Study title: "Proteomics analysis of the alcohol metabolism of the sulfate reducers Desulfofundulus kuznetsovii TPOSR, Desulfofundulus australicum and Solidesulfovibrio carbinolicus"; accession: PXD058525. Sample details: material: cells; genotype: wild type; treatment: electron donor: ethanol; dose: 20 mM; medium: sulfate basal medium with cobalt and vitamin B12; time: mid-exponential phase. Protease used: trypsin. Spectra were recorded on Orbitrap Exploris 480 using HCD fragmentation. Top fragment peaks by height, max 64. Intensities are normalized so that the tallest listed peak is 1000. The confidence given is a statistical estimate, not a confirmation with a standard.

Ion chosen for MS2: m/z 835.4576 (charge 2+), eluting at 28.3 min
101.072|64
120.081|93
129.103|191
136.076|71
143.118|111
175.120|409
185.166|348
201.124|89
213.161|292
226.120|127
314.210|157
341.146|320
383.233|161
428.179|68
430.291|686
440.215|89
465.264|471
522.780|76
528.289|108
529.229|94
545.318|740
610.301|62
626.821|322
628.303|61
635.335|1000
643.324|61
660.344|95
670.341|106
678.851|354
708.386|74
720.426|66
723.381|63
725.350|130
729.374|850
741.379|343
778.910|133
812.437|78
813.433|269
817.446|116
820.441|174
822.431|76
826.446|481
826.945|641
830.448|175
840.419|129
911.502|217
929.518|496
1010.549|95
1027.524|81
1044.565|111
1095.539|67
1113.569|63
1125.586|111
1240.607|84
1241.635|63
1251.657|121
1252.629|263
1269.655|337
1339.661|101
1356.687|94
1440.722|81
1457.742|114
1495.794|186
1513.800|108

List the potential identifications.
IVTSPQDVAVDDVRR
Confidence: probable

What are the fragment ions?
m/z 175.120: y1+
m/z 430.291: y3+
m/z 545.318: y4+
m/z 660.344: y5+
m/z 830.448: y7+
m/z 929.518: y8+
m/z 465.264: y8++
m/z 522.780: y9++
m/z 1269.655: y11+
m/z 635.335: y11++
m/z 1356.687: y12+
m/z 678.851: y12++
m/z 1457.742: y13+
m/z 729.374: y13++
m/z 778.910: y14++
m/z 213.161: b2+
m/z 314.210: b3+
m/z 741.379: b7+
m/z 1010.549: b10+
m/z 1125.586: b11+
m/z 1240.607: b12+
m/z 1339.661: b13+
m/z 1495.794: b14+
m/z 528.289: y4-NH3+
m/z 643.324: y5-NH3+
m/z 812.437: y7-H2O+
m/z 813.433: y7-NH3+
m/z 911.502: y8-H2O+
m/z 1027.524: y9-NH3+
m/z 1251.657: y11-H2O+
m/z 1252.629: y11-NH3+
m/z 626.821: y11-NH3++
m/z 670.341: y12-NH3++
m/z 1440.722: y13-NH3+
m/z 383.233: b4-H2O+
m/z 723.381: b7-H2O+
m/z 822.431: b8-H2O+
m/z 185.166: a2+
m/z 826.446: precursor-H2O++
m/z 826.945: precursor-NH3++
m/z 201.124: internal-VT
m/z 226.120: internal-PQ
m/z 341.146: internal-PQD
m/z 428.179: internal-SPQD
m/z 440.215: internal-PQDV
m/z 101.072: immonium Q

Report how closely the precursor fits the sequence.
That is an error of +12.7 ppm, since the calculated m/z is 835.4470.

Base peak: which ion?
The signal at m/z 635.335 is annotated y11++: the last 11 residues (PQDVAVDDVRR), charge 2+.